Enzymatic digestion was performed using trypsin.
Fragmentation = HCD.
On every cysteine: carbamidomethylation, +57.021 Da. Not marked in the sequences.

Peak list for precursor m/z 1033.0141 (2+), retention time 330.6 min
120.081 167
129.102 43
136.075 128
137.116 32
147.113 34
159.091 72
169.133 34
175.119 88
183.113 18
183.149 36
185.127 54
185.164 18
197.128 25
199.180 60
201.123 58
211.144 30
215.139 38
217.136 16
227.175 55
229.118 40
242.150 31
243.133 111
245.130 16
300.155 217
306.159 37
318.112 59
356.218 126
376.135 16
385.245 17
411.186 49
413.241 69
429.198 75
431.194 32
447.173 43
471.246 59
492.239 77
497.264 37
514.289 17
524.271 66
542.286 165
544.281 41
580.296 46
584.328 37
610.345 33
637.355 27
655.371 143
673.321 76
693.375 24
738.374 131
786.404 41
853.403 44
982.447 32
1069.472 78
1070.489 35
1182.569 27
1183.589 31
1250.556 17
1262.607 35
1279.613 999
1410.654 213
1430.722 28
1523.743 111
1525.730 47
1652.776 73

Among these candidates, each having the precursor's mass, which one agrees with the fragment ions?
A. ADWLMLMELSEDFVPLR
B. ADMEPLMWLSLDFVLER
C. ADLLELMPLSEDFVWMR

Choice C, ADLLELMPLSEDFVWMR. Matched b and y ions: 1 for A, 2 for B and 17 for C.

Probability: 99%
Assigned peaks:
175.119  y1
306.159  y2
492.239  y3
738.374  y5
853.403  y6
982.447  y7
1069.472  y8
1182.569  y9
1279.613  y10
1410.654  y11
1523.743  y12
1652.776  y13
300.155  b3
413.241  b4
542.286  b5
655.371  b6
786.404  b7
524.271  b5-H2O
637.355  b6-H2O
385.245  a4
514.289  a5
183.113  int(LS-H2O)
183.149  int(PL-CO)
199.180  int(LL-CO)
201.123  int(LS)
211.144  int(PL)
215.139  int(LE-CO)
217.136  int(LM-CO)
227.175  int(LL)
229.118  int(DL)
243.133  int(LE)
245.130  int(LM)
356.218  int(LLE)
471.246  int(DLLE)
120.081  F immonium
159.091  W immonium